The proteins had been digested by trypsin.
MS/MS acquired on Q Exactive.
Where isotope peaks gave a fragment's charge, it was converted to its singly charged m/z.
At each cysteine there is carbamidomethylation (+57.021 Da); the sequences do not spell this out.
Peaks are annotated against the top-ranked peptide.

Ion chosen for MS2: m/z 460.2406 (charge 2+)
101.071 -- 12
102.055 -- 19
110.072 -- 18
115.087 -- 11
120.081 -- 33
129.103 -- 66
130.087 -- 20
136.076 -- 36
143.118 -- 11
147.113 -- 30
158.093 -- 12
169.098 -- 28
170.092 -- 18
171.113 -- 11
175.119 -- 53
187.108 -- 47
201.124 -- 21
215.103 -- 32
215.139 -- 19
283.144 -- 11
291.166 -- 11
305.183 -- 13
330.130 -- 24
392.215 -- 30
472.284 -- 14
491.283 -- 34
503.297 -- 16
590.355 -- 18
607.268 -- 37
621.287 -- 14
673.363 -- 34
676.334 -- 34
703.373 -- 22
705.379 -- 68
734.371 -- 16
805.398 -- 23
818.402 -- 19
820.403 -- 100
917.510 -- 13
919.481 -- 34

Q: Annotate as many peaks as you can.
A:
mz,ion
147.113,y1
305.183,y3
392.215,y4
491.283,y5
590.355,y6
705.379,y7
820.403,y8
215.103,b2
330.130,b3
129.103,y1-H2O
130.087,y1-NH3
187.108,a2
919.481,p

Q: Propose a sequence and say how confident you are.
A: VDDVVSGTK (firm)